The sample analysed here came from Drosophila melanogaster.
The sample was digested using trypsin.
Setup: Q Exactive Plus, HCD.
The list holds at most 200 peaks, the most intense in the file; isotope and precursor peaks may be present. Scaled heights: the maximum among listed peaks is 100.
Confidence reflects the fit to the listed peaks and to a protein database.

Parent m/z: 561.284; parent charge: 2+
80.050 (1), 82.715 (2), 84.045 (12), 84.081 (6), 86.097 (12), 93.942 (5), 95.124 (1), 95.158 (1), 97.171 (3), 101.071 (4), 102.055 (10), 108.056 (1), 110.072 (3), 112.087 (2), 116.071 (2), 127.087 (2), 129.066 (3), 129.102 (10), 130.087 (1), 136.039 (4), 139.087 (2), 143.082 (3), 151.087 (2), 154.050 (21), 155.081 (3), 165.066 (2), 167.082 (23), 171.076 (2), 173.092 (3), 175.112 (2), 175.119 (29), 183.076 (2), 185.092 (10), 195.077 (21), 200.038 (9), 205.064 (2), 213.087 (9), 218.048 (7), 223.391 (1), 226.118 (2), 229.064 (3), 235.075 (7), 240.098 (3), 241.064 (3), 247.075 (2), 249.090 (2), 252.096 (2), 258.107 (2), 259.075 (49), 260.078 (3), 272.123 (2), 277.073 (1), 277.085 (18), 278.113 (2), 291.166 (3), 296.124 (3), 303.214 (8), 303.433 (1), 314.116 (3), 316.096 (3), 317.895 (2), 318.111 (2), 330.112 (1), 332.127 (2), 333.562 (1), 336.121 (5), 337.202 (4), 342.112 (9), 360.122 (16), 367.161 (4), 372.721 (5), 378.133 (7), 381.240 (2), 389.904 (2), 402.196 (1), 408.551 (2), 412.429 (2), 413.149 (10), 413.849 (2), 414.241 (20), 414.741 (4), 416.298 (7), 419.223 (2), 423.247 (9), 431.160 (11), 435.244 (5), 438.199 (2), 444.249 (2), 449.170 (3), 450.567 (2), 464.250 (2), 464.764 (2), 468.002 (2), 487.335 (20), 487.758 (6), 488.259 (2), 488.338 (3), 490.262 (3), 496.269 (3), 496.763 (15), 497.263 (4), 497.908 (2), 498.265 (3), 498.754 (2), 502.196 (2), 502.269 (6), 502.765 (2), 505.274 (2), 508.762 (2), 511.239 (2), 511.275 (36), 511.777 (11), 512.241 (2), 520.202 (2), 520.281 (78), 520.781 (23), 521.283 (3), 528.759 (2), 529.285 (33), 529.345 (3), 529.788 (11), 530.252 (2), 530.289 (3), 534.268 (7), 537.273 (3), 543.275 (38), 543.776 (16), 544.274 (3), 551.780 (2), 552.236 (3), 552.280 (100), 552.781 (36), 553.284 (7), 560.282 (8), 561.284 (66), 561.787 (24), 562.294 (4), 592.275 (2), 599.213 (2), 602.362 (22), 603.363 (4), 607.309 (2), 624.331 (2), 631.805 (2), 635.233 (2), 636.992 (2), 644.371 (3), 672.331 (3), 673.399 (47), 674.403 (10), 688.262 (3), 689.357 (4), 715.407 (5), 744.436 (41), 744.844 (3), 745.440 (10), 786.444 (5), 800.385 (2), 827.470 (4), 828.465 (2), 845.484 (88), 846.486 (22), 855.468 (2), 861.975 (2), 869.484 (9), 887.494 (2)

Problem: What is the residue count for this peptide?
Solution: Its length is 10 residues.

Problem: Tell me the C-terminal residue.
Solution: Arginine (R)

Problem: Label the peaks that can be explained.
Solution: y1 175.119 | y2 303.214 | y3 416.298 | y4 487.335 | y8 845.484 | y8^2 423.247 | b2 277.085 | b6 635.233 | y8-H2O 827.470 | y8-H2O^2 414.241 | b2-CH4SO 213.087 | b2-H2O 259.075 | b7-H2O 688.262 | a2 249.090 | a3 378.133 | precursor-CH4SO^2 529.285 | precursor-H2O^2 552.280 | precursor^2 561.284 | imm(E-H2O) 84.045 | imm(K-NH3) 84.081 | imm(L/I) 86.097 | imm(E) 102.055 | imm(R-NH3) 112.087 | b2-H2O+i 260.078 | y8-H2O^2+i 414.741 | y4+i 488.338 | precursor-CH4SO^2+i 529.788 | precursor-CH4SO^2+2i 530.289 | precursor-H2O^2+i 552.781 | precursor-H2O^2+2i 553.284 | precursor^2+i 561.787 | precursor^2+2i 562.294 | y8+i 846.486

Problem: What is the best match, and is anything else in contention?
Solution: M[Oxidation]EEASAAIKR (0.99)

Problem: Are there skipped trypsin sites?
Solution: The missed-cleavage count is 1, with no cut after K9.

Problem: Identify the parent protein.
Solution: Putative helicase Ski2 (tst, Q9BI21), residues 1176 to 1185.

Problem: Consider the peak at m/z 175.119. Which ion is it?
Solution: Peak m/z 175.119 -> y1: the last residue (R), charge 1+.